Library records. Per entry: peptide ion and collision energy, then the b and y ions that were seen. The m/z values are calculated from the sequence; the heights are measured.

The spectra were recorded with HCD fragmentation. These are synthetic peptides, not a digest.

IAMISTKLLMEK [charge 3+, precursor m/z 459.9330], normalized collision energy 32
• 1062.623 | 31 (y_9)
• 949.539 | 100 (y_8)
• 862.507 | 24 (y_7)
• 858.512 | 6 (b_8)
• 761.459 | 20 (y_6)
• 745.428 | 6 (b_7)
• 633.364 | 61 (y_5)
• 632.854 | 50 (y_11²⁺)
• 616.343 | 2 (b_11²⁺)
• 597.335 | 40 (y_10²⁺)
• 531.815 | 48 (y_9²⁺)
• 520.280 | 27 (y_4)
• 475.273 | 44 (y_8²⁺)
• 431.757 | 8 (y_7²⁺)
• 407.196 | 25 (y_3)
• 381.233 | 5 (y_6²⁺)
• 373.217 | 1 (b_7²⁺)
• 317.186 | 5 (y_5²⁺)
• 316.169 | 13 (b_3)
• 276.155 | 18 (y_2)
• 185.128 | 40 (b_2)
• 147.113 | 30 (y_1)

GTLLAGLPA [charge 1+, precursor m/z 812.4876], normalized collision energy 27
• 723.440 | 3 (b_8)
• 626.387 | 100 (b_7)
• 513.303 | 27 (b_6)
• 456.282 | 8 (b_5)
• 428.250 | 3 (y_5)
• 385.245 | 5 (b_4)
• 300.192 | 4 (y_3)
• 272.160 | 3 (b_3)
• 187.108 | 10 (y_2)

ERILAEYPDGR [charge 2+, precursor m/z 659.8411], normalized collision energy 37
• 1144.563 | 3 (b_10)
• 1087.542 | 41 (b_9)
• 1033.531 | 12 (y_9)
• 920.447 | 15 (y_8)
• 875.462 | 11 (b_7)
• 807.363 | 13 (y_7)
• 736.326 | 7 (y_6)
• 712.399 | 22 (b_6)
• 607.283 | 16 (y_5)
• 595.320 | 15 (y_10²⁺)
• 583.356 | 4 (b_5)
• 512.319 | 2 (b_4)
• 444.220 | 8 (y_4)
• 399.235 | 2 (b_3)
• 347.167 | 1 (y_3)
• 286.151 | 10 (b_2)
• 232.140 | 100 (y_2)
• 175.119 | 10 (y_1)

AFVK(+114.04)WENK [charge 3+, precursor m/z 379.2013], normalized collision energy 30
• 917.484 | 4 (y_6)
• 818.416 | 31 (y_5)
• 576.278 | 100 (y_4)
• 459.246 | 7 (y_6²⁺)
• 409.711 | 12 (y_5²⁺)
• 390.198 | 26 (y_3)
• 261.156 | 64 (y_2)
• 219.113 | 60 (b_2)
• 147.113 | 36 (y_1)
• 131.081 | 4 (y_2²⁺)

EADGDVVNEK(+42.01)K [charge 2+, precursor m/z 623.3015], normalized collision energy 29
• 1116.553 | 3 (y_10)
• 1045.516 | 56 (y_9)
• 930.489 | 20 (y_8)
• 873.468 | 22 (y_7)
• 758.441 | 36 (y_6)
• 659.372 | 100 (y_5)
• 560.304 | 81 (y_4)
• 558.780 | 10 (y_10²⁺)
• 523.262 | 11 (y_9²⁺)
• 446.261 | 14 (y_3)
• 317.218 | 26 (y_2)
• 316.114 | 8 (b_3)
• 201.087 | 11 (b_2)
• 147.113 | 19 (y_1)

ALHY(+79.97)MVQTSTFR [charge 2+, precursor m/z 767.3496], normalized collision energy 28
• 1349.571 | 7 (y_10)
• 1212.512 | 29 (y_9)
• 969.482 | 21 (y_8)
• 923.385 | 4 (b_7)
• 838.442 | 12 (y_7)
• 795.326 | 8 (b_6)
• 731.831 | 12 (y_11²⁺)
• 696.258 | 6 (b_5)
• 675.289 | 100 (y_10²⁺)
• 611.315 | 9 (y_5)
• 565.217 | 11 (b_4)
• 510.267 | 3 (y_4)
• 322.187 | 22 (y_2)
• 175.119 | 8 (y_1)

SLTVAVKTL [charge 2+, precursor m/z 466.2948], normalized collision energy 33
• 800.488 | 3 (b_8)
• 731.466 | 33 (y_7)
• 630.419 | 24 (y_6)
• 531.350 | 70 (y_5)
• 472.277 | 3 (b_5)
• 460.313 | 22 (y_4)
• 400.747 | 2 (b_8²⁺)
• 361.245 | 63 (y_3)
• 315.713 | 2 (y_6²⁺)
• 302.171 | 28 (b_3)
• 233.150 | 18 (y_2)
• 201.123 | 100 (b_2)
• 132.102 | 10 (y_1)

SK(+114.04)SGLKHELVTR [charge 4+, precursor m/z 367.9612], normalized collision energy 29
• 882.516 | 5 (y_7)
• 754.421 | 50 (y_6)
• 617.362 | 38 (y_5)
• 570.330 | 100 (y_10²⁺)
• 526.814 | 20 (y_9²⁺)
• 498.303 | 7 (y_8²⁺)
• 491.259 | 3 (b_8²⁺)
• 488.319 | 34 (y_4)
• 441.761 | 13 (y_7²⁺)
• 426.738 | 2 (b_7²⁺)
• 380.556 | 11 (y_10³⁺)
• 377.714 | 33 (y_6²⁺)
• 375.235 | 63 (y_3)
• 358.208 | 3 (b_6²⁺)
• 332.538 | 2 (y_8³⁺)
• 330.177 | 3 (b_2)
• 276.167 | 41 (y_2)
• 188.121 | 1 (y_3²⁺)
• 175.119 | 16 (y_1)